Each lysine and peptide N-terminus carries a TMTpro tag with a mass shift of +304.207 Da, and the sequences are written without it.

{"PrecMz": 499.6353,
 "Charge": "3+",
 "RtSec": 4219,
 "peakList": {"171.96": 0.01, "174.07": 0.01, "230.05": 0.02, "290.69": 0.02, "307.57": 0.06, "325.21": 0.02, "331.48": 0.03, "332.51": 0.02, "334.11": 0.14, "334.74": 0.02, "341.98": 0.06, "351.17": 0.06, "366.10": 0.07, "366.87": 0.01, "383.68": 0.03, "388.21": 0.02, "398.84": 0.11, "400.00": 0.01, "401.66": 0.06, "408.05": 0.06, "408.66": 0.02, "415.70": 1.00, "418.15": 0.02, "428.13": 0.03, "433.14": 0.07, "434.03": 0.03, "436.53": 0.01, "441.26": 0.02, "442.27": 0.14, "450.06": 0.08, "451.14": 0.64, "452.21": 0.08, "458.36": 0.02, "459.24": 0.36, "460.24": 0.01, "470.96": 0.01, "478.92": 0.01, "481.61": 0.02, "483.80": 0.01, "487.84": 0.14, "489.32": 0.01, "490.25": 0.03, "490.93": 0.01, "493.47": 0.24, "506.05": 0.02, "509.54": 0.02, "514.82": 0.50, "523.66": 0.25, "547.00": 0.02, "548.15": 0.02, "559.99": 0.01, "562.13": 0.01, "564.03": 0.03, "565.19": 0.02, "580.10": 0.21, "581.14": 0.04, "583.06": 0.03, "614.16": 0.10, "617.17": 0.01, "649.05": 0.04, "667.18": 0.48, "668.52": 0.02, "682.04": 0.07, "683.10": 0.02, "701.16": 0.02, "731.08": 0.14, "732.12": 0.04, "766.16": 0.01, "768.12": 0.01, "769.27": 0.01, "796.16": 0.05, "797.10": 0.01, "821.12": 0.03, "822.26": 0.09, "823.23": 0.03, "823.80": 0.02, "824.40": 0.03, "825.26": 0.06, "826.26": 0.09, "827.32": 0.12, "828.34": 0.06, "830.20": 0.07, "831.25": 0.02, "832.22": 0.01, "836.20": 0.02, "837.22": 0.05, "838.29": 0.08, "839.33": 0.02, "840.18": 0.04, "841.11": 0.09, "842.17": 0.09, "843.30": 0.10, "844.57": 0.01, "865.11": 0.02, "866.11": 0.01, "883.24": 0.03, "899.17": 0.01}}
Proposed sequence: LAAGNVSEK
Assignment confidence: near certain, 99%
Lower-ranked matches: -
Modifications: only the fixed ones
Molecular formula: C53[13C]14H115N13[15N]4O20
Intensity explained: 60%
Order not shown by the fragments: A2-N5
Assignments: 334.11 -> y3^2 | 366.10 -> b5^2 | 383.68 -> y4^2 | 415.70 -> b6^2 | 418.15 -> b1 | 433.14 -> y1-H2O | 451.14 -> y1 | 452.21 -> y1 isotope | 459.24 -> b7^2 | 493.47 -> p-H2O^3 | 514.82 -> b8-H2O^2 | 523.66 -> b8^2 | 580.10 -> y2 | 581.14 -> y2 isotope | 667.18 -> y3 | 731.08 -> b5 | 732.12 -> b5 isotope | 830.20 -> b6 | 831.25 -> b6 isotope

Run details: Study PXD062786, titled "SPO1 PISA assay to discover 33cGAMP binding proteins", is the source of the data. Taxonomy: Bacillus phage SPO1. Conditions of this sample: material: phage-infected cell lysate; extract: soluble protein after heat treatment (PISA); multiplexed conditions: buffer control, 3′3′-cGAMP 200 µM, 3′3′-cGG 200 µM; heat gradient 48–58 °C. Proteins were subjected to digestion with trypsin. Instrument = Orbitrap Eclipse; fragmentation = CID. Fragment tolerance: 0.5 m/z.